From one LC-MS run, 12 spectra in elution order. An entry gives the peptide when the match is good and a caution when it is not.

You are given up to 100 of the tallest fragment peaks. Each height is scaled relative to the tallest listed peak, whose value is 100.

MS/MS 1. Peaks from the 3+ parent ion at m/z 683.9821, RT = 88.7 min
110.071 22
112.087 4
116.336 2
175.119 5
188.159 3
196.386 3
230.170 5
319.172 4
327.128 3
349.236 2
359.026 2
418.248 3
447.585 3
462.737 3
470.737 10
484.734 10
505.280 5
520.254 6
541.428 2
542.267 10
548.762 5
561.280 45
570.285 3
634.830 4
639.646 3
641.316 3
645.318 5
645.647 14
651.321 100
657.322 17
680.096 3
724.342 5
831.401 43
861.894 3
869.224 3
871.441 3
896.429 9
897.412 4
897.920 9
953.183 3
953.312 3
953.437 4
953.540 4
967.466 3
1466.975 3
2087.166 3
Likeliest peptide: (tmt)-STSPGGDHAGASRPGS(ph)SGR
Confidence: 0.80
Other candidates: (tmt)-STSPGGDHAGAS(ph)RPGSSGR 0.15
The peaks do not settle the modification site.
Measured neutral mass: 2048.924 Da
Fragment matches (best match):
- prec-H3PO4^3+, 651.321
- y12-H3PO4^2+, 561.280
- b7, 831.401
- imm. H, 110.071
- b8^2+, 484.734
- y6-H3PO4, 542.267
- b9^2+, 520.254
- b3, 505.280
- y1, 175.119
- y16-H3PO4^2+, 724.342
- whole tag, 230.170
- b10^2+, 548.762
- imm. R-NH3, 112.087
- y3, 319.172
- b2, 418.248
- PGGD internal, 327.128

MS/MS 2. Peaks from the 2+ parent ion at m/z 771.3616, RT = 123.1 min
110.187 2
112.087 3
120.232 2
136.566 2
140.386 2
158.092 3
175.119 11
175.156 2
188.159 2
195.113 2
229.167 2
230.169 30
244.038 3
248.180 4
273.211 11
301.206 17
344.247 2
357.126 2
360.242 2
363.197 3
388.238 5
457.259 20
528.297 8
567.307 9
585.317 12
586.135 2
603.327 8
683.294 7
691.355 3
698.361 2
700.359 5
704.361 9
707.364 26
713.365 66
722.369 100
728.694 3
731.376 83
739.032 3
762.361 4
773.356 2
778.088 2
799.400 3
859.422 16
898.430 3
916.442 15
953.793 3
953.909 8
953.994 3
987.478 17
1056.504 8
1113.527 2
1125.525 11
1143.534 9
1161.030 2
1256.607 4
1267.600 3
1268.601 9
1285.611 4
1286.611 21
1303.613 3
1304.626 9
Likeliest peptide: (tmt)-ASS(ph)AGPPSGSATSR
Confidence: 0.99
Other candidates: nothing close
Mass error: +0.1 ppm
Measured neutral mass: 1540.709 Da
Fragment matches:
- prec-H3PO4^2+, 722.369
- whole tag, 230.169
- b3-H3PO4, 457.259
- b1, 301.206
- y11, 987.478
- y9, 859.422
- y10, 916.442
- b5-H3PO4, 585.317
- a1, 273.211
- y1, 175.119
- y13-H3PO4, 1143.534
- b4-H3PO4, 528.297
- y12-H3PO4, 1056.504
- b5, 683.294
- b2, 388.238
- y1-NH3, 158.092
- y10-H2O, 898.430
- y3, 363.197
- imm. R-NH3, 112.087
- a2, 360.242
- PP internal, 195.113

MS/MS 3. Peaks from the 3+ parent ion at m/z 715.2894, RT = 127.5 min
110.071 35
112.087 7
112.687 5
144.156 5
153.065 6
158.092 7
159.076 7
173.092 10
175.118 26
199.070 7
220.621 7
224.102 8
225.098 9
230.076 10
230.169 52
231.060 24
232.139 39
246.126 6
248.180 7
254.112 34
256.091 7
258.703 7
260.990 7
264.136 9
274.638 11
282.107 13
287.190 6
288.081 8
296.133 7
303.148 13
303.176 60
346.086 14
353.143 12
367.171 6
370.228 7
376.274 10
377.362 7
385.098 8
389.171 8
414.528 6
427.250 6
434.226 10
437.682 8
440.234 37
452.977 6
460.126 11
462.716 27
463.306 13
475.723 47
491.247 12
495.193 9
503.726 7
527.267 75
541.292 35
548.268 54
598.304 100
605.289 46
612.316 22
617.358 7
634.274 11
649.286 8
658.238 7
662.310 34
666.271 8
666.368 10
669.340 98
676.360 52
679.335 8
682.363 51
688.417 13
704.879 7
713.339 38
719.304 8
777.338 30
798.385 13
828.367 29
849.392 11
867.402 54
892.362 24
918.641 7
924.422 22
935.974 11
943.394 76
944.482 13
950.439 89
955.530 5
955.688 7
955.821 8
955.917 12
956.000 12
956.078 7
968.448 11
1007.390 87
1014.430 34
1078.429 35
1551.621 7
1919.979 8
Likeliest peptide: (tmt)-GM(ox)GGGGDDDATS(ph)EAASHAGR
Confidence: 0.95
Other candidates: nothing close
Mass error: -0.6 ppm
Measured neutral mass: 2142.846 Da
Fragment matches:
- y6, 598.304
- y7, 669.340
- b9, 1007.390
- b9-CH4SO, 943.394
- y5, 527.267
- y3, 303.176
- b4, 548.268
- y9-H3PO4, 867.402
- whole tag, 230.169
- b5, 605.289
- y2, 232.139
- b7-CH4SO, 713.339
- y4, 440.234
- imm. H, 110.071
- b10, 1078.429
- b5-CH4SO, 541.292
- b10-CH4SO, 1014.430
- b6, 662.310
- b7, 777.338
- b8-CH4SO, 828.367
- y1, 175.118
- DD internal, 231.060
- b8, 892.362
- DDD internal, 346.086
- y8, 798.385
- b3, 491.247
- y10-H3PO4, 968.448
- AT internal, 173.092
- GGD internal, 230.076
- b2, 434.226
- SH internal, 225.098
- y5^2+, 264.136
- GDD internal, 288.081
- ASH internal, 296.133
- b2-CH4SO, 370.228
- y1-NH3, 158.092
- y4^2+, 220.621
- imm. R-NH3, 112.087
- AS internal, 159.076
- b3-CH4SO, 427.250
- b1, 287.190
- AASH internal, 367.171

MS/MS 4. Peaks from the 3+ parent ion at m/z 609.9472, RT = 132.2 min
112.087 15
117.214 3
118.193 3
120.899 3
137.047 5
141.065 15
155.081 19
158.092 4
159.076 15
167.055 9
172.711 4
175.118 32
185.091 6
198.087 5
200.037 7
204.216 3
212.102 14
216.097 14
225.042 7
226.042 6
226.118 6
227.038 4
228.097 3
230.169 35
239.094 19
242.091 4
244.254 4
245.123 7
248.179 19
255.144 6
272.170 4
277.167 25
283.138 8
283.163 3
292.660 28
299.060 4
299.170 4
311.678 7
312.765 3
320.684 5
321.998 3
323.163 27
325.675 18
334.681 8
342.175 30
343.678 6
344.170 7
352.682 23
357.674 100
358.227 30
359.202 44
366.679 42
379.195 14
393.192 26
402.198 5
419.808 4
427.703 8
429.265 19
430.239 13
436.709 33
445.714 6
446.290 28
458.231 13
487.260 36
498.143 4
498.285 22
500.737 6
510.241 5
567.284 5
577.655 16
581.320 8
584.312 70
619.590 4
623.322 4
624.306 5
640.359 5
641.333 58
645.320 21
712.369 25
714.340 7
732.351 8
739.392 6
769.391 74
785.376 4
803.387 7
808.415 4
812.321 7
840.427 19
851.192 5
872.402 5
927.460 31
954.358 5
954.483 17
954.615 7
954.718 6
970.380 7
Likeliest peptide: (tmt)-QAS(ph)M(ox)SASAGAGPGAPSR
Confidence: 0.98
Other candidates: nothing close
Mass error: +0.7 ppm
Measured neutral mass: 1826.820 Da
Fragment matches:
- y9, 769.391
- y6, 584.312
- y7, 641.333
- y3, 359.202
- y5, 487.260
- whole tag, 230.169
- y1, 175.118
- y11, 927.460
- b1, 358.227
- y3-NH3, 342.175
- y6^2+, 292.660
- y8, 712.369
- b3-H3PO4, 498.285
- b4-H3PO4, 645.320
- y10, 840.427
- b2, 429.265
- GP internal, 155.081
- imm. R-NH3, 112.087
- SA-H2O internal, 141.065
- SA internal, 159.076
- SAG internal, 216.097
- GPG internal, 212.102
- y4, 430.239
- GAGP internal, 283.138
- b5-H3PO4, 732.351
- b5-H2O, 812.321
- b7-H2O, 970.380
- b6-H3PO4, 803.387
- y2-NH3, 245.123
- AGP internal, 226.118
- PS internal, 185.091
- y6-NH3, 567.284
- y7-NH3, 624.306
- SAG-H2O internal, 198.087
- y1-NH3, 158.092
- y7-H2O, 623.322

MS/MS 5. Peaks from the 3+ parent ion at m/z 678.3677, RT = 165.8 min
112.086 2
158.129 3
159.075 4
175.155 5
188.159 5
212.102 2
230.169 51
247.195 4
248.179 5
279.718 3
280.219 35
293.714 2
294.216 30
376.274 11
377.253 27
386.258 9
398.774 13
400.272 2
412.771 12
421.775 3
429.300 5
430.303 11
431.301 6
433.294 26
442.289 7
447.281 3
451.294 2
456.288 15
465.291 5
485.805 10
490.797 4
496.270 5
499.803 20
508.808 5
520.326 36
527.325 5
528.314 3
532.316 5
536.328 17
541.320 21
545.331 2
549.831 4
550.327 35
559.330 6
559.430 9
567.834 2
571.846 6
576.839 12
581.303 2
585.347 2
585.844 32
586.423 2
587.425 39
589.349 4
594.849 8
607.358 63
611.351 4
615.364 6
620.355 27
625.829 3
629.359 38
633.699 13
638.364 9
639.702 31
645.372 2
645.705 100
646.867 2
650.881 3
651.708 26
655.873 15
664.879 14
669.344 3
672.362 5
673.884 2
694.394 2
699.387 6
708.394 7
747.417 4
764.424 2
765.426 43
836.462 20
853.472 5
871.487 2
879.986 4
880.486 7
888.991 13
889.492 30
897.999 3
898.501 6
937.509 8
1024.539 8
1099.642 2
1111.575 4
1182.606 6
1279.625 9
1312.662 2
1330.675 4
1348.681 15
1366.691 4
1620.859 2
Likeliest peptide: (tmt)-K(tmt)PS(ph)ASSTASASSGK(tmt)
Confidence: 0.98
Other candidates: nothing close
Mass error: +0.1 ppm
Measured neutral mass: 2032.081 Da
Fragment matches:
- prec-H3PO4^3+, 645.705
- y4, 607.358
- whole tag, 230.169
- y6, 765.426
- b1, 587.425
- b9-H3PO4^2+, 629.359
- y3, 520.326
- b7-H3PO4^2+, 550.327
- b8-H3PO4^2+, 585.844
- b1^2+, 294.216
- b3-H3PO4^2+, 377.253
- y2, 433.294
- b6-H3PO4^2+, 499.803
- y7, 836.462
- b5-H3PO4^2+, 456.288
- y13-H3PO4, 1348.681
- b10-H3PO4^2+, 664.879
- b4-H3PO4^2+, 412.771
- y1, 376.274
- a1, 559.430
- y8, 937.509
- y9, 1024.539
- b11-H3PO4^2+, 708.394
- y11, 1182.606
- b5-H2O^2+, 496.270
- prec-H2O^3+, 672.362
- y10, 1111.575
- y4-H2O, 589.349
- AS internal, 159.075
- y6-H2O, 747.417
- b8-H2O^2+, 625.829
- b9-H2O^2+, 669.344
- b7-H3PO4, 1099.642

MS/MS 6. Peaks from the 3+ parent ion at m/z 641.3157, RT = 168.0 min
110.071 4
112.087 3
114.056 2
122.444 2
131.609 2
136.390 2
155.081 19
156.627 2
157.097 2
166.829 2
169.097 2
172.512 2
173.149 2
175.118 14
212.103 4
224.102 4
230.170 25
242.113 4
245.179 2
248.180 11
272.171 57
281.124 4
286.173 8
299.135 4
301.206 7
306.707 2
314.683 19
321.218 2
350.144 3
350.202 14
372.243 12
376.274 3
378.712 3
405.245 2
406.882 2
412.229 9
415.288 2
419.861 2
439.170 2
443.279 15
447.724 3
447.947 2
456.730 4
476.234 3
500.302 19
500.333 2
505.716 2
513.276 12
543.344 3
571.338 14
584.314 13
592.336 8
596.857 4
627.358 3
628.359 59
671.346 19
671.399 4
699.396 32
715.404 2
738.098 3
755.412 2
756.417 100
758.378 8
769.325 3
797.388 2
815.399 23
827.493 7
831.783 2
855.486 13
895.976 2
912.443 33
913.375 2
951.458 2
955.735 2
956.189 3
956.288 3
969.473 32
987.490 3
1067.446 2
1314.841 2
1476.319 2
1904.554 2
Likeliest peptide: (tmt)-AAAGAGAGVGPGSSATAS(ph)PR
Confidence: 0.99
Other candidates: nothing close
Mass error: -0.3 ppm
Measured neutral mass: 1920.925 Da
Fragment matches:
- b8, 756.417
- b6, 628.359
- y2, 272.171
- y10-H3PO4, 912.443
- y11-H3PO4, 969.473
- b7, 699.396
- whole tag, 230.170
- y9-H3PO4, 815.399
- GP internal, 155.081
- y7-H3PO4, 671.346
- b4, 500.302
- b3, 443.279
- b5, 571.338
- y1, 175.118
- b9, 855.486
- y6-H3PO4, 584.314
- b2, 372.243
- y5-H3PO4, 513.276
- y4-H3PO4, 412.229
- y8-H3PO4, 758.378
- a9, 827.493
- b1, 301.206
- PGS-H2O internal, 224.102
- GPG internal, 212.103
- PGS internal, 242.113
- GPGS internal, 299.135
- y10-H3PO4^2+, 456.730
- a7, 671.399
- a5, 543.344
- y7, 769.325
- imm. R-NH3, 112.087
- a3, 415.288
- y11, 1067.446
- y10^2+, 505.716
- GV internal, 157.097
- y9, 913.375
- y3, 439.170

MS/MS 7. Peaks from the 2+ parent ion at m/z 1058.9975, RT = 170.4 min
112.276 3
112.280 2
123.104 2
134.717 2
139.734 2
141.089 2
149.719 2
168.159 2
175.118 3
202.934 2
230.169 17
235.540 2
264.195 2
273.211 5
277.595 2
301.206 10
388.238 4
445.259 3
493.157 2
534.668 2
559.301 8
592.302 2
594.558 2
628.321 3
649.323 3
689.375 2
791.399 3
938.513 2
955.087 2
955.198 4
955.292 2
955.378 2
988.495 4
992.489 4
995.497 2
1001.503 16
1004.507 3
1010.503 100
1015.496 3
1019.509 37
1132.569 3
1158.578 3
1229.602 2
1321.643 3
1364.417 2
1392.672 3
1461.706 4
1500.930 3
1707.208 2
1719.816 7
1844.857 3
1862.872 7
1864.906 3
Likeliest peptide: (tmt)-ASGNS(ph)ASTGAAAAAAGTTSQR
Confidence: 0.55
Other candidates: (tmt)-ASGNSAS(ph)TGAAAAAAGTTSQR 0.25; (tmt)-ASGNSAST(ph)GAAAAAAGTTSQR 0.15
The peaks do not settle the modification site.
Measured neutral mass: 2115.980 Da
Fragment matches (best match):
- whole tag, 230.169
- b1, 301.206
- b4, 559.301
- a1, 273.211
- b2, 388.238
- y6, 649.323
- y8, 791.399
- y1, 175.118
- b10-H3PO4, 1015.496
- b5-H3PO4, 628.321
- y11, 1004.507
- y13, 1132.569
- b3, 445.259
- y5, 592.302

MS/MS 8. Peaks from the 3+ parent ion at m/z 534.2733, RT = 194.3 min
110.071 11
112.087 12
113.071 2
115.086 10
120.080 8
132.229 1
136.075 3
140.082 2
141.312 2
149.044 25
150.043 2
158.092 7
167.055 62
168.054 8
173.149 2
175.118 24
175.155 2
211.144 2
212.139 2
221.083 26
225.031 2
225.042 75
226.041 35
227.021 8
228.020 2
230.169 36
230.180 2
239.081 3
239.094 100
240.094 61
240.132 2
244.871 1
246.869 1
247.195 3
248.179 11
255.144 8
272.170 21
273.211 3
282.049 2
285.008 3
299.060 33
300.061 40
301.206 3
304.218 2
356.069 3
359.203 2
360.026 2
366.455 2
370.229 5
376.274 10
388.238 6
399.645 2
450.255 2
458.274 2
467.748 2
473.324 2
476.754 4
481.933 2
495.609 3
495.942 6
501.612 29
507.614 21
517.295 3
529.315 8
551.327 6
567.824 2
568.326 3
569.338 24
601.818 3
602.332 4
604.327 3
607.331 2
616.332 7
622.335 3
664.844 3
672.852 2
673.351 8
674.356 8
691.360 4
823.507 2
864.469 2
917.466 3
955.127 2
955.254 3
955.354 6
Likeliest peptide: (tmt)-ASFS(ph)SSRPLSPR
Confidence: 0.40
Other candidates: (tmt)-ASFSSS(ph)RPLSPR 0.30; (tmt)-ASFSS(ph)SRPLSPR 0.25
The peaks do not settle the modification site.
Measured neutral mass: 1599.798 Da
Fragment matches (best match):
- whole tag, 230.169
- prec-H3PO4^3+, 501.612
- y1, 175.118
- y5, 569.338
- y2, 272.170
- imm. R-NH3, 112.087
- imm. F, 120.080
- y2-NH3, 255.144
- y1-NH3, 158.092
- b10-H3PO4^2+, 616.332
- b2, 388.238
- y5-H2O, 551.327
- b2-H2O, 370.229
- b5-H3PO4, 691.360
- b1, 301.206
- b4-H3PO4, 604.327
- y11-H3PO4^2+, 601.818
- a1, 273.211
- b3-H2O, 517.295
- b7-H3PO4^2+, 467.748
- y3, 359.203
- y8^2+, 450.255

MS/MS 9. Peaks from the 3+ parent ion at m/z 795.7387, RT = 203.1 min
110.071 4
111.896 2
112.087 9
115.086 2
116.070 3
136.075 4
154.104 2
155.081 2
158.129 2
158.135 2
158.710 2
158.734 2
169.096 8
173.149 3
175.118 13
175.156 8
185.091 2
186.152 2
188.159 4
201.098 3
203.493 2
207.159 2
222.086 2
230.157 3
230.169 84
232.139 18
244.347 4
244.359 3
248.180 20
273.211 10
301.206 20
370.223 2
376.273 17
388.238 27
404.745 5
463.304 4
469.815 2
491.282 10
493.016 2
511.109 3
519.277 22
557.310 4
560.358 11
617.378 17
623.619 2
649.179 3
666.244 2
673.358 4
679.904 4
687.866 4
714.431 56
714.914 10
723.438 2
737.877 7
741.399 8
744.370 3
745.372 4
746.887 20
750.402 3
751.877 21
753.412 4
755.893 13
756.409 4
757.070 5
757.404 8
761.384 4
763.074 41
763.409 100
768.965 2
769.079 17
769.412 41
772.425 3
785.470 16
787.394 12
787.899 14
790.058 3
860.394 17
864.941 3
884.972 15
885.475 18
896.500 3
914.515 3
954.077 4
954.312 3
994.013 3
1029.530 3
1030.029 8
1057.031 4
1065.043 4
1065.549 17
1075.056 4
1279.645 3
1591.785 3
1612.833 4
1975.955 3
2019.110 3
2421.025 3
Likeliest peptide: (tmt)-ASMPEDS(ph)SK(tmt)EAPGPSK(tmt)
Confidence: 0.85
Other candidates: (tmt)-ASMPEDSS(ph)K(tmt)EAPGPSK(tmt) 0.15
The peaks do not settle the modification site.
Mass error: +1.7 ppm
Measured neutral mass: 2384.194 Da
Fragment matches (best match):
- y10^2+, 763.409
- whole tag, 230.169
- y5, 714.431
- prec-H3PO4^3+, 763.074
- b2, 388.238
- b3, 519.277
- b10-H3PO4^2+, 751.877
- b1, 301.206
- y13-H3PO4^2+ isotope, 885.475
- y1, 376.273
- b6, 860.394
- y4, 617.378
- y6, 785.470
- y13-H3PO4^2+, 884.972
- b11-H3PO4^2+ isotope, 787.899
- b11-H3PO4^2+, 787.394
- y3, 560.358
- a1, 273.211
- a3, 491.282
- AP internal, 169.096
- y2, 463.304
- b5, 745.372
- y9^2+, 679.904
- y15-H3PO4^2+, 994.013
- prec-NH3^3+, 790.058
- y7, 914.515
- y7-H2O, 896.500
- b2-H2O, 370.223
- PS internal, 185.091
- PG internal, 155.081

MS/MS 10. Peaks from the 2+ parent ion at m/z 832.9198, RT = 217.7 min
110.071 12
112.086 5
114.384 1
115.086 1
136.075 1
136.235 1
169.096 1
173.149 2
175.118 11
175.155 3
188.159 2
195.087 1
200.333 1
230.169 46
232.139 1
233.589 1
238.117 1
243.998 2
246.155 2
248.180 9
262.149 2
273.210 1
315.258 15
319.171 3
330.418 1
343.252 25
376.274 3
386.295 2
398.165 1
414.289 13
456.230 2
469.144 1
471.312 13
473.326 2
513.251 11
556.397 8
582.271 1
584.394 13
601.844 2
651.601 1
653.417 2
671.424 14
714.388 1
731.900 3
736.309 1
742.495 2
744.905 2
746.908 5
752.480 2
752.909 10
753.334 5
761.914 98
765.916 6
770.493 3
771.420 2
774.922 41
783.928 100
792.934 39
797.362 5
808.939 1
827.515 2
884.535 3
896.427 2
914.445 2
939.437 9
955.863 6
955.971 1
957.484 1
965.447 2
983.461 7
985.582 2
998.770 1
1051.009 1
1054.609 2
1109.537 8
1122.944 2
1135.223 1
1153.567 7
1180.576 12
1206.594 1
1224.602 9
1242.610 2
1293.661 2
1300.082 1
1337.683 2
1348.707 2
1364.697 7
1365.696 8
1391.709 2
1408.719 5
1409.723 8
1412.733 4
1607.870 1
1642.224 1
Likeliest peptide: (tmt)-LAGLSVGGTS(ph)GHGSR
Confidence: 0.98
Other candidates: nothing close
Mass error: +0.3 ppm
Measured neutral mass: 1663.825 Da
Fragment matches:
- prec-H3PO4^2+, 783.928
- whole tag, 230.169
- b1, 343.252
- a1, 315.258
- b5, 671.424
- b3, 471.312
- b2, 414.289
- b4, 584.394
- imm. H, 110.071
- y1, 175.118
- y5, 513.251
- y14-H3PO4, 1224.602
- a4, 556.397
- y13-H3PO4, 1153.567
- y11-H3PO4, 983.461
- imm. R-NH3, 112.086
- y9-H3PO4, 797.362
- b6, 770.493
- y3, 319.171
- b8, 884.535
- b7, 827.515
- b5-H2O, 653.417
- a2, 386.295
- y2, 262.149
- y4, 456.230
- b10-H3PO4, 1054.609
- a6, 742.495
- b6-H2O, 752.480
- b9, 985.582
- y10-H3PO4, 896.427
- y6-H3PO4, 582.271
- GH internal, 195.087

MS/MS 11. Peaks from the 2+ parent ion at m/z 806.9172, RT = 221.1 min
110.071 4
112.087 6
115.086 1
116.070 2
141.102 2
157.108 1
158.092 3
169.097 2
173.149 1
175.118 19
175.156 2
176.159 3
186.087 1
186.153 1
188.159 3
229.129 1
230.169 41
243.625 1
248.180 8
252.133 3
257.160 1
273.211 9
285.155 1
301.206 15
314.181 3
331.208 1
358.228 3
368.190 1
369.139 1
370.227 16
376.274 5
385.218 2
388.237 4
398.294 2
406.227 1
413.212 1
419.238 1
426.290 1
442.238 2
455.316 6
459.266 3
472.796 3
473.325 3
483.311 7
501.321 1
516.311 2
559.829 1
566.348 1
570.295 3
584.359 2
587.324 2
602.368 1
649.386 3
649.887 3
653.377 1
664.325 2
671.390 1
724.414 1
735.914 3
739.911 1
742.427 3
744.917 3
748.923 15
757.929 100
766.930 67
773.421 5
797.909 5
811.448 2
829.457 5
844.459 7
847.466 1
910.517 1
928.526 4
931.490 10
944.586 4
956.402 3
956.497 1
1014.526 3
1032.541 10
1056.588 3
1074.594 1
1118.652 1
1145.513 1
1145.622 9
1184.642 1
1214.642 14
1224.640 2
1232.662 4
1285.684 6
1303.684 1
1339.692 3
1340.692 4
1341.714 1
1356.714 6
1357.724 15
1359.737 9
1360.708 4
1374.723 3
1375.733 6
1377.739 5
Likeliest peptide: (tmt)-AS(ph)LTSASVQGAGVR
Confidence: 0.98
Other candidates: nothing close
Mass error: +0.9 ppm
Measured neutral mass: 1611.820 Da
Fragment matches:
- prec-H3PO4^2+, 757.929
- whole tag, 230.169
- y1, 175.118
- b2-H3PO4, 370.227
- b1, 301.206
- y13-H3PO4, 1214.642
- y11, 1032.541
- y10, 931.490
- a1, 273.211
- y12, 1145.622
- y9, 844.459
- b3-H3PO4, 483.311
- imm. R-NH3, 112.087
- b7-H3PO4, 829.457
- y8, 773.421
- prec-H2O^2+, 797.909
- b8-H3PO4, 928.526
- b6-H3PO4, 742.427
- b9-H3PO4, 1056.588
- y3-NH3, 314.181
- y5, 459.266
- y1-NH3, 158.092
- y6-NH3, 570.295
- y11-H2O, 1014.526
- b4-H3PO4, 584.359
- y4-NH3, 385.218
- y5-NH3, 442.238
- b4-H2O, 664.325
- y6, 587.324
- b5-H3PO4, 671.390
- VQG internal, 285.155
- y2-NH3, 257.160
- b11-H3PO4, 1184.642
- y3, 331.208
- y1-H2O, 157.108
- QG internal, 186.087

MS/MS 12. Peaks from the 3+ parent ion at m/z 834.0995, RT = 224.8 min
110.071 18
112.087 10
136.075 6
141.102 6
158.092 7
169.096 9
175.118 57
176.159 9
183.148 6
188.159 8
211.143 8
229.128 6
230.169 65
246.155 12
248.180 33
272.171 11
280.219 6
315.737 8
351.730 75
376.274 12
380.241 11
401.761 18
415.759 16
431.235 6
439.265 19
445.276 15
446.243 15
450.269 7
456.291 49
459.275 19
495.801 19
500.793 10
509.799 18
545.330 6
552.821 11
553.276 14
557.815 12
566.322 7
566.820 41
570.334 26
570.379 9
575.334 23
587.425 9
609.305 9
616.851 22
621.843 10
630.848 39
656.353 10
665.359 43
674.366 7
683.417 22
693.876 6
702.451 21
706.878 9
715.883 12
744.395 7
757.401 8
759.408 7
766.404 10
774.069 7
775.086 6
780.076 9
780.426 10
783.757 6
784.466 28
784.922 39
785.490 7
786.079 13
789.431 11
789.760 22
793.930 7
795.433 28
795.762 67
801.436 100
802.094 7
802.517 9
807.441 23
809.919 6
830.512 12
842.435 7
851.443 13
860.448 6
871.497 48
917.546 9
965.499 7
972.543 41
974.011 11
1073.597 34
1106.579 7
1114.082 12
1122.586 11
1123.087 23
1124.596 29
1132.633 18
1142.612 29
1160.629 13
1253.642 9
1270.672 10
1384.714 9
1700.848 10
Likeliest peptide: (tmt)-K(tmt)DGASTNQS(ph)TTSTLNPLAR
Confidence: 0.95
Other candidates: nothing close
Mass error: +1.2 ppm
Measured neutral mass: 2499.277 Da
Fragment matches:
- prec-H3PO4^3+, 801.436
- b2^2+, 351.730
- whole tag, 230.169
- y1, 175.118
- y4, 456.291
- y8, 871.497
- b9-H3PO4^2+, 665.359
- b7^2+, 566.820
- y9, 972.543
- b8^2+, 630.848
- y10, 1073.597
- y11-H3PO4, 1142.612
- y7, 784.466
- y5, 570.334
- y6, 683.417
- b2, 702.451
- b5^2+, 459.275
- y4-NH3, 439.265
- b7, 1132.633
- b6^2+, 509.799
- b4^2+, 415.759
- y2, 246.155
- b7-H2O^2+, 557.815
- b4, 830.512
- b10-H3PO4^2+, 715.883
- b3^2+, 380.241
- b15-H3PO4^2+, 974.011
- y12-H3PO4, 1270.672
- b6-H2O^2+, 500.793
- b8-H2O^2+, 621.843
- imm. R-NH3, 112.087
- y17-H3PO4, 1700.848
- b11-H3PO4^2+, 766.404
- b1, 587.425
- y13-H3PO4, 1384.714
- a4, 802.517
- b5, 917.546
- PL internal, 211.143
- y1-NH3, 158.092
- b5-H2O^2+, 450.269
- y2-NH3, 229.128
- b12-H3PO4^2+, 809.919
- PL-CO internal, 183.148
- b13-H3PO4^2+, 860.448

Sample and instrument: The origin of the sample is Chlamydomonas reinhardtii. The protease here was trypsin. Peptides were fragmented with HCD.